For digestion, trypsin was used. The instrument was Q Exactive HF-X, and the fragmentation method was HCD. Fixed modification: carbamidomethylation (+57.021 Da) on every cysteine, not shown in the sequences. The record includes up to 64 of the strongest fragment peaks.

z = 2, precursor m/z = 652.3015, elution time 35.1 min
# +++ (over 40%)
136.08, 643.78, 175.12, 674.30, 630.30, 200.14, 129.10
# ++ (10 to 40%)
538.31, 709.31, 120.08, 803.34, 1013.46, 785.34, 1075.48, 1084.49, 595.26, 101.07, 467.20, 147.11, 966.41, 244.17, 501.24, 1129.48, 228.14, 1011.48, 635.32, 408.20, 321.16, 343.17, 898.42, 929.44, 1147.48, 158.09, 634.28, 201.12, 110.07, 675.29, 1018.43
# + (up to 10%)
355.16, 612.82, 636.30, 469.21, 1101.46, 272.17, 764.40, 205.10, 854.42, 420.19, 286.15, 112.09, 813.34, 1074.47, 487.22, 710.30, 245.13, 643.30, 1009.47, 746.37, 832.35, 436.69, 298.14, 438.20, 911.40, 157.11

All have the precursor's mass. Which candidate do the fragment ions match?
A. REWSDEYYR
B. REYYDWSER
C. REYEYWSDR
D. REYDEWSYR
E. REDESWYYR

Candidate A: REWSDEYYR. How many b and y ions match? 11 for A, 5 for B, 5 for C, 6 for D and 8 for E.

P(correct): 0.90
Ion assignments: [(112.09, "R-NH3 immonium"), (136.08, "Y immonium"), (157.11, "y1-H2O"), (158.09, "y1-NH3"), (175.12, "y1"), (286.15, "b2"), (321.16, "y2-NH3"), (501.24, "y3"), (630.30, "y4"), (643.30, "prec-H2O^2"), (643.78, "prec-NH3^2"), (674.30, "b5"), (785.34, "b6-H2O"), (803.34, "b6"), (832.35, "y6"), (966.41, "b7"), (1018.43, "y7"), (1129.48, "b8"), (1147.48, "y8")]